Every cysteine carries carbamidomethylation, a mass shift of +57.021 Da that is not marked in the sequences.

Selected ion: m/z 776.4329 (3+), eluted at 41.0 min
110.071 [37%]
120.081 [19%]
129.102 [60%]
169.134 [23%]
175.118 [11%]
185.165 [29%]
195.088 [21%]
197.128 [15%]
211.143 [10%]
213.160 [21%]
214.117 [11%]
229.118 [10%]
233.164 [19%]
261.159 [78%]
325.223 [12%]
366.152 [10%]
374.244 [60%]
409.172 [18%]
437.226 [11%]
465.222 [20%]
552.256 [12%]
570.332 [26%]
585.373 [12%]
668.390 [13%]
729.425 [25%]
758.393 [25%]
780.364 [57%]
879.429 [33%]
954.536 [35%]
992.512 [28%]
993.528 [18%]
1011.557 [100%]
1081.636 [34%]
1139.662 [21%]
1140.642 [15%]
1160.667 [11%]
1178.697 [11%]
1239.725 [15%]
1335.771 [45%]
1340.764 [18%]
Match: HGGNVSLDVLPVKGPQGSPLLSR
Assignment confidence: firm, 99%
Modified residues: none | Calculated monoisotopic mass: 2326.2757 Da | Error: +0.5 ppm | Order not shown by the fragments: H1-G2, G3-N4, L7-D8, P11-V12, P15-Q16, G17-S18, P19-S22
Identified fragments: 110.071 -> imm H; 169.134 -> int(PV-CO); 175.118 -> y1; 185.165 -> int(VL-CO); 195.088 -> b2; 197.128 -> int(PV); 211.143 -> int(LP); 213.160 -> int(VL); 214.117 -> int(NV); 229.118 -> int(LD); 325.223 -> int(PVK); 366.152 -> b4; 437.226 -> a5; 465.222 -> b5; 552.256 -> b6; 570.332 -> y11++; 585.373 -> y5; 668.390 -> y13++; 729.425 -> y7; 780.364 -> b8; 879.429 -> b9; 954.536 -> y9; 992.512 -> b10; 1011.557 -> y10; 1139.662 -> y11; 1335.771 -> y13

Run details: Sample conditions: run type: standard. The fragments were produced by HCD. Material: synthetic peptides.